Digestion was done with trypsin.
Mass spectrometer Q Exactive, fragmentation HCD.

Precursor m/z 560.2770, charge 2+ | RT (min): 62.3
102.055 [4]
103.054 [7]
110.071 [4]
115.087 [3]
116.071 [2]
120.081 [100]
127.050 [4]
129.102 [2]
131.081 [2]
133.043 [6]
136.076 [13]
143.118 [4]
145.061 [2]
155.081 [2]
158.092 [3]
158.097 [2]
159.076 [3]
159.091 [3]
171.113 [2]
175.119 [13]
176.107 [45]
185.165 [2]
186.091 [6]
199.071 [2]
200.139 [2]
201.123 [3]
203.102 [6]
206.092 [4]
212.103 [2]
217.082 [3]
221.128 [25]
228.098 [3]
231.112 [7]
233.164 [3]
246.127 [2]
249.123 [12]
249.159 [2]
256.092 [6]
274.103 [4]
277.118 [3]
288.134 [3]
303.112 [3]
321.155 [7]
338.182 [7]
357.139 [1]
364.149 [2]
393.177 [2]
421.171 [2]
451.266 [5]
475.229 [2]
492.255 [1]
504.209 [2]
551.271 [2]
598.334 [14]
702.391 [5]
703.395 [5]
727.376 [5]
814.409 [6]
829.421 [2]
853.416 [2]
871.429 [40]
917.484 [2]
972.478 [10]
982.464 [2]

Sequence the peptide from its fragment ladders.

For precursor m/z 560.2770 and charge 2+: neutral mass 1118.539 Da.

y ions read from the C-terminal end; the starting point is water plus a proton (19.018):
y1 175.119: +156.101 = R
y2 338.182: +163.063 = Y
y3 451.266: +113.084 = L/I
y4 598.334: +147.068 = F
y5 727.376: +129.042 = E
y6 814.409: +87.033 = S
y7 871.429: +57.020 = G
y8 972.478: +101.049 = T
Subtract the last y ion from the whole peptide (MH+): 147.07 = F

b series, N-terminal residue first, counted from a proton (1.007):
b2 249.123: +248.116 = a gap, perhaps F + T
b4 393.177: +144.054 = a gap, perhaps G + S

FTGSEFIYR, calculated mass 1118.540 Da, is the peptide that was matched. The mass differences alone cannot distinguish L from I.

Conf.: 99%
What each peak is:
120.08,Imm-F
871.43,y7
221.13,a2
598.33,y4
175.12,y1
136.08,Imm-Y
249.12,b2
972.48,y8
338.18,y2
231.11,b2-H2O
321.16,y2-NH3
814.41,y6
256.09,int GSE-H2O
727.38,y5
451.27,y3
102.06,Imm-E
127.05,int GS-H2O
274.10,int GSE
217.08,int SE
288.13,b3-H2O
158.09,y1-NH3
159.08,int TG
277.12,int EF
421.17,int GSEF
145.06,int GS
551.27,p-H2O++
199.07,int SE-H2O
853.42,y7-H2O
364.15,int SEF
393.18,b4
131.08,int TG-CO
504.21,b5-H2O